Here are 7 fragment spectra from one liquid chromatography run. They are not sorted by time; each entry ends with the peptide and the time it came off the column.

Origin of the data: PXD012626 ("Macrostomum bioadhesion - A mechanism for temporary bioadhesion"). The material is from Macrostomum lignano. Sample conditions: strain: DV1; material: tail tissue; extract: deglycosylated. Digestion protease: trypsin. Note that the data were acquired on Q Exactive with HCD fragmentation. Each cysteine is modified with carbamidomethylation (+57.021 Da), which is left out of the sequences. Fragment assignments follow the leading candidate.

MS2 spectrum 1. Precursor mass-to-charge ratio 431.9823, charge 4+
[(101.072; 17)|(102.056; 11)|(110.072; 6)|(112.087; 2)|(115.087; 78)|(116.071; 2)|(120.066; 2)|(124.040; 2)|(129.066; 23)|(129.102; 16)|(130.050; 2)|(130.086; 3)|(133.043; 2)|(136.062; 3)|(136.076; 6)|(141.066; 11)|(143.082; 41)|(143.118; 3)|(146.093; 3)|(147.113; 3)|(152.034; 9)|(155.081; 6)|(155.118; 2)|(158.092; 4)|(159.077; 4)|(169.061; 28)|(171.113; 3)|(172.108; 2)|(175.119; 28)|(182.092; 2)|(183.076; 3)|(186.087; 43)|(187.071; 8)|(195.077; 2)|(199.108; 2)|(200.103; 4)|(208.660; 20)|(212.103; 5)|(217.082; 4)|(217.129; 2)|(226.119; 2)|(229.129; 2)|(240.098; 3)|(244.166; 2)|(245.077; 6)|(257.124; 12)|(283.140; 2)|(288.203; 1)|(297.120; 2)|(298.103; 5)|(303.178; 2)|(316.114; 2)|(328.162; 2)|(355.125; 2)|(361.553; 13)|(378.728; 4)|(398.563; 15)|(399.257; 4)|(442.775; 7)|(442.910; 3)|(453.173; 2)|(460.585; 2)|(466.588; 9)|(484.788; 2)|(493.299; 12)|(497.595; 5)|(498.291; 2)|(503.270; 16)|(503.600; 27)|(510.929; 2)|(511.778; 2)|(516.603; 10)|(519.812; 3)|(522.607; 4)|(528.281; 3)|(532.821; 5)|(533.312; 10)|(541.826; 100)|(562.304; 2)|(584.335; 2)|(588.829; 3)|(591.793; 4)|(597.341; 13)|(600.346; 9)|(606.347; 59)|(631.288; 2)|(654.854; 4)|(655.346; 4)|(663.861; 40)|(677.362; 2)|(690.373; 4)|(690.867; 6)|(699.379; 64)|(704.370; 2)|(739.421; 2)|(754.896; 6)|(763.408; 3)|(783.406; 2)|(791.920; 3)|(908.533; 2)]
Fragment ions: 541.826 -> y(9)++ | 115.087 -> a(2)+ | 699.379 -> y(12)++ | 606.347 -> y(10)++ | 186.087 -> internal-GQ | 143.082 -> b(2)+ | 663.861 -> y(11)++ | 175.119 -> y(1)+ | 129.066 -> internal-AG | 101.072 -> Imm-Q | 361.553 -> y(9)+++ | 597.341 -> y(10)-H2O++ | 257.124 -> internal-AGQ | 493.299 -> y(8)++ | 102.056 -> Imm-E | 533.312 -> y(9)-NH3++ | 600.346 -> y(5)+ | 466.588 -> y(12)+++ | 187.071 -> internal-AD | 442.775 -> y(7)++ | 754.896 -> y(13)-NH3++ | 690.867 -> y(12)-NH3++ | 245.077 -> internal-DE | 212.103 -> internal-PN | 532.821 -> y(9)-H2O++ | 298.103 -> internal-ADE-H2O | 378.728 -> y(6)++ | 690.373 -> y(12)-H2O++ | 200.103 -> b(3)+ | 158.092 -> y(1)-NH3+ | 655.346 -> y(11)-NH3++ | 654.854 -> y(11)-H2O++ | 159.077 -> internal-AD-CO | 217.082 -> internal-DE-CO | 171.113 -> internal-PT-CO | 442.910 -> y(11)+++ | 791.920 -> y(14)++ | 528.281 -> y(14)+++ | 763.408 -> y(13)++ | 182.092 -> b(3)-H2O+ | 112.087 -> Imm-R-NH3 | 328.162 -> b(4)+ | 739.421 -> y(6)-NH3+ | 199.108 -> internal-PT | 316.114 -> internal-ADE | 783.406 -> y(14)-NH3++ | 172.108 -> a(3)+ | 484.788 -> y(8)-NH3++ | 288.203 -> y(2)+
Proposed sequence: AAGQADEPTKRPNTIR
P(correct): 99%
Other possibilities: none close
Elution time: 17.3 minutes

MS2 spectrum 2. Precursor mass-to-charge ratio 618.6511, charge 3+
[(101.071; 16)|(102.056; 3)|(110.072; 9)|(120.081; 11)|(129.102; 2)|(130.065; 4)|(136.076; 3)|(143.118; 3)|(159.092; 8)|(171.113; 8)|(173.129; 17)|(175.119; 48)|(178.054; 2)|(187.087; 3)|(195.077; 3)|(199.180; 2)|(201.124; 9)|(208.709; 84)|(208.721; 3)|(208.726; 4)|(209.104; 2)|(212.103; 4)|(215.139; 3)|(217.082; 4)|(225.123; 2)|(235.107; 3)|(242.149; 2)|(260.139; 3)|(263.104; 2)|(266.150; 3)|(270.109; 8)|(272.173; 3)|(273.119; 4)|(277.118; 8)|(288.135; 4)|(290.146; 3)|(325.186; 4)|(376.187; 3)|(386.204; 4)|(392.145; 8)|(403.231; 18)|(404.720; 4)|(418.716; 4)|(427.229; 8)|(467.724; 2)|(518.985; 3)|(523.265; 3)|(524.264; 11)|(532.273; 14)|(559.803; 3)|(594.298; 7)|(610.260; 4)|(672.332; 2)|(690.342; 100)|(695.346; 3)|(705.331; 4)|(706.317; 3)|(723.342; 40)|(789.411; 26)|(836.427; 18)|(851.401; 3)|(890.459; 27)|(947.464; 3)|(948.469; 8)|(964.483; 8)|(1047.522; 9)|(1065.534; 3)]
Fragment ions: 690.342 -> y(6)+ | 175.119 -> y(1)+ | 723.342 -> b(7)+ | 890.459 -> y(8)+ | 789.411 -> y(7)+ | 836.427 -> b(8)+ | 403.231 -> y(3)+ | 173.129 -> internal-TV-CO | 101.071 -> Imm-Q | 532.273 -> y(4)+ | 524.264 -> b(10)-H2O++ | 201.124 -> internal-TV | 1047.522 -> b(10)-H2O+ | 110.072 -> Imm-H | 964.483 -> b(9)+ | 171.113 -> b(2)+ | 594.298 -> b(6)+ | 273.119 -> y(2)-NH3+ | 705.331 -> b(7)-H2O+ | 386.204 -> b(4)+ | 418.716 -> b(8)++ | 217.082 -> internal-SE | 1065.534 -> b(10)+ | 523.265 -> b(5)+ | 290.146 -> y(2)+ | 143.118 -> a(2)+ | 706.317 -> b(7)-NH3+ | 695.346 -> a(7)+ | 947.464 -> b(9)-NH3+ | 102.056 -> Imm-E | 209.104 -> internal-HA | 242.149 -> internal-LQ | 672.332 -> y(6)-H2O+
Proposed sequence: LGNTHAELQTVASELDR
P(correct): 99%
Other possibilities: none close
Elution time: 41.2 minutes

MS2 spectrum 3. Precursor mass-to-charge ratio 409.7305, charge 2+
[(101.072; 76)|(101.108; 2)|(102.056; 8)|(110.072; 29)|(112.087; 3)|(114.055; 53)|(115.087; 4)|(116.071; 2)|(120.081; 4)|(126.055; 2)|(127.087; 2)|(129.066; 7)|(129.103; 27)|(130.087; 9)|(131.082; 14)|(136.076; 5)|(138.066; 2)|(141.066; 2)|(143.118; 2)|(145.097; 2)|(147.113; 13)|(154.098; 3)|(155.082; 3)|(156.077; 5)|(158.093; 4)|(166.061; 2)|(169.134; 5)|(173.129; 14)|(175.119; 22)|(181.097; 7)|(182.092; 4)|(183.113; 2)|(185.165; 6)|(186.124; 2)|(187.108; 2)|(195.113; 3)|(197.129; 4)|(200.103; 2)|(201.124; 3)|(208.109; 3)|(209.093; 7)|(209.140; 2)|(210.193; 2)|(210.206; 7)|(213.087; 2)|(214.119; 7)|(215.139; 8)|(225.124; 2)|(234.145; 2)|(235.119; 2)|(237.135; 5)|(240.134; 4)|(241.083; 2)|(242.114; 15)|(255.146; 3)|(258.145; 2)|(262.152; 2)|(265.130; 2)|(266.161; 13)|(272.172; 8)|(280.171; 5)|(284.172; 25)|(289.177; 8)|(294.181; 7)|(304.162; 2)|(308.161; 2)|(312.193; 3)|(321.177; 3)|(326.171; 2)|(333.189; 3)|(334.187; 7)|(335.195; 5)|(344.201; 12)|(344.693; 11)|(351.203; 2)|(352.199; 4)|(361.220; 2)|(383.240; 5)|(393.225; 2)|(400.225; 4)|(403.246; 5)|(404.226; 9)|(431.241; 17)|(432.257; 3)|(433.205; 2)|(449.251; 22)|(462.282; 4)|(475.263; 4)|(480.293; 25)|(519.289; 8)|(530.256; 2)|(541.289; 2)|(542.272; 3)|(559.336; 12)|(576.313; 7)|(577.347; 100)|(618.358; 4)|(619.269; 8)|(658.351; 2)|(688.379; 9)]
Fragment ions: 577.347 -> y(5)+ | 101.072 -> Imm-Q | 114.055 -> b(1)+ | 110.072 -> Imm-H | 129.103 -> y(1)-H2O+ | 284.172 -> y(2)+ | 480.293 -> y(4)+ | 431.241 -> internal-PPVH | 242.114 -> b(2)+ | 266.161 -> y(2)-H2O+ | 147.113 -> y(1)+ | 344.693 -> y(6)-NH3++ | 130.087 -> y(1)-NH3+ | 688.379 -> y(6)-NH3+ | 289.177 -> y(5)++ | 214.119 -> a(2)+ | 294.181 -> internal-PPV | 334.187 -> internal-PVH | 383.240 -> y(3)+ | 462.282 -> y(4)-H2O+ | 101.108 -> Imm-K
Proposed sequence: [Acetyl]-AQPPVHK
P(correct): 99%
Other possibilities: none close
Elution time: 18.0 minutes

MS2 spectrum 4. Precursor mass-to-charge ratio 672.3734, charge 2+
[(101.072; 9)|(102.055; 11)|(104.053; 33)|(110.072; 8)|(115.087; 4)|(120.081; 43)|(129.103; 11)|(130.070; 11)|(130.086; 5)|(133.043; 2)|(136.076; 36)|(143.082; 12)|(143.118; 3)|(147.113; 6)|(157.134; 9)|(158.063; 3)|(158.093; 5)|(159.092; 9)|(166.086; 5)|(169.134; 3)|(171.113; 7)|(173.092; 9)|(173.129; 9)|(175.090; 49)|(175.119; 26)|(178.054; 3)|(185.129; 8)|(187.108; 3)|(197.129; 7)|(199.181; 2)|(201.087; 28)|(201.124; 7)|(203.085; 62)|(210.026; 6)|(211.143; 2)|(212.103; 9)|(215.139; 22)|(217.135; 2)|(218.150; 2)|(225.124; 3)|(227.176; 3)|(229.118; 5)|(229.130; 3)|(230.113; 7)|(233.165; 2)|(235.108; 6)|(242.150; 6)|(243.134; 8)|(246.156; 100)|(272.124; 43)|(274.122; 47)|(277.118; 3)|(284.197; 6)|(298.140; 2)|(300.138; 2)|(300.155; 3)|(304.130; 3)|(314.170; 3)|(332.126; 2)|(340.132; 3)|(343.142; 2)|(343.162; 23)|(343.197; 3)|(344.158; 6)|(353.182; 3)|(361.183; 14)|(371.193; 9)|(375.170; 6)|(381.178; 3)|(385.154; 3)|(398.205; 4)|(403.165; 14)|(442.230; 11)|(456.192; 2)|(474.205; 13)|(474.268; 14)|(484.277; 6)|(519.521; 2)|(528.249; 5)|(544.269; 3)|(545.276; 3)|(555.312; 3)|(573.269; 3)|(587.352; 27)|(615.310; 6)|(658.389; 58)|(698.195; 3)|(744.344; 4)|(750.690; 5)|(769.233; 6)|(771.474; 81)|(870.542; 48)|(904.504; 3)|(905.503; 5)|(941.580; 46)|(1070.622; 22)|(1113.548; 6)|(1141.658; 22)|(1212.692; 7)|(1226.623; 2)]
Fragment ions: 246.156 -> y(2)+ | 771.474 -> y(7)+ | 203.085 -> b(2)+ | 658.389 -> y(6)+ | 175.090 -> a(2)+ | 870.542 -> y(8)+ | 274.122 -> b(3)+ | 941.580 -> y(9)+ | 272.124 -> internal-AAE | 104.053 -> Imm-M | 201.087 -> internal-AE | 587.352 -> y(5)+ | 175.119 -> y(1)+ | 343.162 -> internal-AAEA | 1070.622 -> y(10)+ | 1141.658 -> y(11)+ | 361.183 -> y(3)+ | 403.165 -> b(4)+ | 474.268 -> y(4)+ | 474.205 -> b(5)+ | 143.082 -> internal-AA | 102.055 -> Imm-E | 173.092 -> internal-AE-CO | 157.134 -> internal-LA-CO | 371.193 -> internal-AEAV | 185.129 -> internal-LA | 201.124 -> internal-LD-CO | 171.113 -> internal-AV | 1212.692 -> y(12)+ | 344.158 -> y(3)-NH3+ | 284.197 -> internal-AVL | 375.170 -> a(4)+ | 158.093 -> y(1)-NH3+ | 229.118 -> internal-LD | 115.087 -> internal-AA-CO | 300.155 -> internal-EAV | 143.118 -> internal-AV-CO | 229.130 -> y(2)-NH3+ | 573.269 -> b(6)+ | 227.176 -> internal-LL | 545.276 -> a(6)+ | 385.154 -> b(4)-H2O+ | 199.181 -> internal-LL-CO | 456.192 -> b(5)-H2O+
Proposed sequence: MAAEAVLALLDAR
P(correct): 99%
Other possibilities: none close
Elution time: 60.4 minutes

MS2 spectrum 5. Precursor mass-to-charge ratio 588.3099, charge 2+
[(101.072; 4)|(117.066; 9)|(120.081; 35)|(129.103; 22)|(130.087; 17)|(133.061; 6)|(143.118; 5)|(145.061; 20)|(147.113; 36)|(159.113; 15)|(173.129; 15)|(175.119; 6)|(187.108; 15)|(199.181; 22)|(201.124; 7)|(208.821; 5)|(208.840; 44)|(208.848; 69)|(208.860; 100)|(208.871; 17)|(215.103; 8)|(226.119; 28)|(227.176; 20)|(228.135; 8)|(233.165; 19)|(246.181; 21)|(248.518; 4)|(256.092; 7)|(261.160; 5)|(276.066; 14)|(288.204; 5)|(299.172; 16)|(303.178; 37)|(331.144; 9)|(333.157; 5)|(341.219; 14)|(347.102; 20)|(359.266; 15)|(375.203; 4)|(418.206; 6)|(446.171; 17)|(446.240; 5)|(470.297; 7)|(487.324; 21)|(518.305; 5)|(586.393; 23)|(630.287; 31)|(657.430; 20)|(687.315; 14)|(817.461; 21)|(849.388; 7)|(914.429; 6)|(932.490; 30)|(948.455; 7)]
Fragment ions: 147.113 -> y(1)+ | 932.490 -> y(8)+ | 226.119 -> b(3)-H2O+ | 586.393 -> y(5)+ | 129.103 -> y(1)-H2O+ | 246.181 -> y(2)+ | 487.324 -> y(4)+ | 817.461 -> y(7)+ | 145.061 -> b(2)+ | 657.430 -> y(6)+ | 347.102 -> internal-DCA | 446.171 -> internal-VDCA | 130.087 -> y(1)-NH3+ | 299.172 -> internal-AVQ | 359.266 -> y(3)+ | 341.219 -> internal-VQI | 331.144 -> internal-CAV | 117.066 -> a(2)+ | 470.297 -> y(4)-NH3+ | 101.072 -> Imm-Q
Proposed sequence: GSVDCAVQIVK
P(correct): 99%
Other possibilities: none close
Elution time: 32.4 minutes

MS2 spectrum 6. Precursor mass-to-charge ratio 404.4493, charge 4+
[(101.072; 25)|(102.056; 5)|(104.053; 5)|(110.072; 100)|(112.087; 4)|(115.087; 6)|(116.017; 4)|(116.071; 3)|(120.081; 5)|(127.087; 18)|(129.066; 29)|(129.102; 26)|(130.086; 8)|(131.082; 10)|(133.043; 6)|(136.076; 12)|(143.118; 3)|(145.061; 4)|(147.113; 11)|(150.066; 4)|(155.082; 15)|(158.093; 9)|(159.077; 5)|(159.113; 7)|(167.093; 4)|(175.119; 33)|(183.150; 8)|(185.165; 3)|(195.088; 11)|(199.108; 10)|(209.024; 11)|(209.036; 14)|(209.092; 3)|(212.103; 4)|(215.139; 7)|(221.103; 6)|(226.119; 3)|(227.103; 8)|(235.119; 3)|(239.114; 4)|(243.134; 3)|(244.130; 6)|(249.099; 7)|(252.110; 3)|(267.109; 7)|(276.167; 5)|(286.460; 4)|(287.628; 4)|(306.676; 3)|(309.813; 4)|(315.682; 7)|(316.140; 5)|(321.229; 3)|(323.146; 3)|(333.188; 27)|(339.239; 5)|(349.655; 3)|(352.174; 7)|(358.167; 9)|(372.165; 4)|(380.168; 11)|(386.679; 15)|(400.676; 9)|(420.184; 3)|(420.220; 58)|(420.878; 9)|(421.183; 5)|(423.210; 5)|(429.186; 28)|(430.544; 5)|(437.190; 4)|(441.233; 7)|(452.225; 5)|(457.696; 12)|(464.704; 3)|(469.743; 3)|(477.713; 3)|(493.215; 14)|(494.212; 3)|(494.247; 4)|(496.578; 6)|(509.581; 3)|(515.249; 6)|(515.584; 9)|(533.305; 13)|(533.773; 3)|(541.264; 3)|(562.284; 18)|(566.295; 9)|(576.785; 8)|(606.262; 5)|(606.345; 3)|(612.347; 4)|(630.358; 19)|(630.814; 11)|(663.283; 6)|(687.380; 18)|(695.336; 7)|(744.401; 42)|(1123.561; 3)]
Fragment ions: 110.072 -> Imm-H | 420.220 -> y(4)+ | 744.401 -> y(8)+ | 175.119 -> y(1)+ | 129.066 -> b(2)+ | 333.188 -> y(3)+ | 101.072 -> a(2)+ | 630.358 -> y(6)+ | 127.087 -> internal-GP-CO | 562.284 -> y(13)++ | 687.380 -> y(7)+ | 155.082 -> internal-GP | 493.215 -> b(12)++ | 533.305 -> y(5)+ | 630.814 -> y(14)++ | 195.088 -> internal-HG | 131.082 -> internal-GT-CO | 199.108 -> internal-PE-CO | 515.584 -> y(17)+++ 13C | 420.878 -> y(14)+++ | 158.093 -> y(1)-NH3+ | 227.103 -> internal-PE | 695.336 -> y(15)++ | 249.099 -> internal-EH-H2O | 441.233 -> y(9)++ | 315.682 -> y(6)++ | 267.109 -> internal-EH | 515.249 -> y(17)+++ | 606.262 -> b(7)+ | 159.077 -> internal-GT | 276.167 -> y(2)+ | 102.056 -> Imm-E | 421.183 -> internal-GPEH | 212.103 -> internal-GGP | 112.087 -> Imm-R-NH3 | 167.093 -> internal-HG-CO | 239.114 -> internal-EH-CO | 145.061 -> internal-SG | 612.347 -> y(6)-H2O+ | 226.119 -> b(3)+ | 323.146 -> internal-HGGA | 533.773 -> y(12)++ | 306.676 -> y(6)-H2O++ | 1123.561 -> y(13)+ | 469.743 -> y(10)++ | 464.704 -> b(11)++ | 252.110 -> internal-HGG | 209.092 -> internal-PE-H2O
Proposed sequence: AGPEHGGAGHGGPLSGTR
P(correct): 99%
Other possibilities: none close
Elution time: 17.9 minutes

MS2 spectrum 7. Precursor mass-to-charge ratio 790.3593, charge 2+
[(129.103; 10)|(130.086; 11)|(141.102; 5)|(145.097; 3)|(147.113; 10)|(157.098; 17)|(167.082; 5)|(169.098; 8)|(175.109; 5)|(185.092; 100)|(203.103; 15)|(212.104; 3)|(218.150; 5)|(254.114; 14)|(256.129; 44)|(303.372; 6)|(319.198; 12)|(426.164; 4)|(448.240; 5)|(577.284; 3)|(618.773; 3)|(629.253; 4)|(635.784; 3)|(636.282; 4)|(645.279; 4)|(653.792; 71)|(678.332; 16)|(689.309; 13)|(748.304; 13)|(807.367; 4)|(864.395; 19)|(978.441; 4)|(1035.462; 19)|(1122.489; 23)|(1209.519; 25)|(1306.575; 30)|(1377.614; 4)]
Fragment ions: 185.092 -> b(2)-H2O+ | 653.792 -> y(13)++ | 256.129 -> b(3)-H2O+ | 1306.575 -> y(13)+ | 1209.519 -> y(12)+ | 1122.489 -> y(11)+ | 864.395 -> y(8)+ | 1035.462 -> y(10)+ | 678.332 -> y(6)+ | 203.103 -> b(2)+ | 689.309 -> y(14)++ | 319.198 -> y(3)+ | 130.086 -> y(1)-NH3+ | 147.113 -> y(1)+ | 129.103 -> y(1)-H2O+ | 169.098 -> internal-AP | 175.109 -> a(2)+ | 141.102 -> internal-AP-CO | 448.240 -> y(4)+ | 218.150 -> y(2)+ | 978.441 -> y(9)+ | 807.367 -> y(7)+ | 645.279 -> y(13)-NH3++ | 1377.614 -> y(14)+ | 577.284 -> y(5)+
Proposed sequence: TTAPSSGNGETEETAK
P(correct): 99%
Other possibilities: none close
Elution time: 15.9 minutes